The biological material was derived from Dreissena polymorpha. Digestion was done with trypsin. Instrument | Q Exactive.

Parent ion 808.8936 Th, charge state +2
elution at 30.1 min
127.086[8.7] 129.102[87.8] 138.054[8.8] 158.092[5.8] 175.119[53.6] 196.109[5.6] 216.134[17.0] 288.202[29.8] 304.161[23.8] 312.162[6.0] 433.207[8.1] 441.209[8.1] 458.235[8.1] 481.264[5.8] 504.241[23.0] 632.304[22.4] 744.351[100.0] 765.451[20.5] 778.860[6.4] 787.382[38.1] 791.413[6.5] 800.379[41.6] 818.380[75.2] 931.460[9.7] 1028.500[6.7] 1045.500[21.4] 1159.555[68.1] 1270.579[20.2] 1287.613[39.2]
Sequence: NSKQNNIWQAEER
Assignment confidence: 0.99
Runners-up: none close
Modifications: none
Chemical formula: C67H105N23O24
Monoisotopic mass: 1615.7703 Da
Mass error: +1.5 ppm
Cleavages seen: 10 of 12
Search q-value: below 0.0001
Taxon: Dreissena polymorpha
Observed mass: 1615.773 Da
Assigned peaks: 175.119 = y1 +R | 304.161 = y2 +E | 433.207 = y3 +E | 504.241 = y4 +A | 632.304 = y5 +Q | 818.380 = y6 +W | 931.460 = y7 +I | 1045.500 = y8 +N | 1159.555 = y9 +N | 1287.613 = y10 +Q | 458.235 = b4 | 158.092 = y1-NH3 | 1028.500 = y8-NH3 | 1270.579 = y10-NH3 | 312.162 = b3-H2O | 441.209 = b4-NH3 | 800.379 = precursor-NH3++ | 216.134 = internal SK